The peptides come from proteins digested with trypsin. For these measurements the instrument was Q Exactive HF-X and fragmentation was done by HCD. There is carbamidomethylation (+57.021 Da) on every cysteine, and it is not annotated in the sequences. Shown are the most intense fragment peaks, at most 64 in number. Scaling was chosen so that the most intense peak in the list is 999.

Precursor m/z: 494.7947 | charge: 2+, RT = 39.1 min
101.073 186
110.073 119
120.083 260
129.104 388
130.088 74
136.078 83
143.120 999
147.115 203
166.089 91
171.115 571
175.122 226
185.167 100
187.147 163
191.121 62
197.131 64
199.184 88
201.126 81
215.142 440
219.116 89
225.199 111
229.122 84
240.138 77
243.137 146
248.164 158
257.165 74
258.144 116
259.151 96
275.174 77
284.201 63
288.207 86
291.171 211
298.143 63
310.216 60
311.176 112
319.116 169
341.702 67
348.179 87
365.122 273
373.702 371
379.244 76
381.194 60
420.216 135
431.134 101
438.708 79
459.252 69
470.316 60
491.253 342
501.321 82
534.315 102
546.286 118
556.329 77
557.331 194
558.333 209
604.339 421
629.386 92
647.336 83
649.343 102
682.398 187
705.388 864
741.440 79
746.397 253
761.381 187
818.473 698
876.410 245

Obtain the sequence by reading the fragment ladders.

Converting the precursor at m/z 494.7947 (2+) to neutral mass gives 987.575 Da.

Series: y; read from: C-terminus; start: water plus a proton (19.018):
y1 147.115: +128.097 = K
y3 291.171: +144.056 = a gap that could be G + S
y4 420.216: +129.045 = E
y5 491.253: +71.037 = A
y6 604.339: +113.086 = L/I
y7 705.388: +101.049 = T
y8 818.473: +113.085 = L/I
Difference between MH+ and the last y ion: 170.11 = a gap that could be A + V, or G + L/I

The b series goes from the N-terminus, and its starting value is a proton (1.007):
b2 171.115: +170.108 = a gap that could be A + V, or G + L/I
b3 284.201: +113.086 = L/I

Together the steps give {170.108}LTLAE{144.056}K, with each open stretch written as its mass. Leu and Ile weigh the same, so both are written L.

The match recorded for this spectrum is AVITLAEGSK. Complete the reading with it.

AV accounts for the 170.108 gap (calc. 170.106).
GS accounts for the 144.056 gap (calc. 144.053).
Total: 987.560 Da calculated, 987.575 Da from the precursor.

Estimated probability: 99%
Interpreted peaks:
a2	143.120
y7	705.388
y8	818.473
b2	171.115
y6	604.339
y1-H2O	129.104
y5	491.253
y3	291.171
y1	147.115
y4	420.216
y1-NH3	130.088
b3	284.201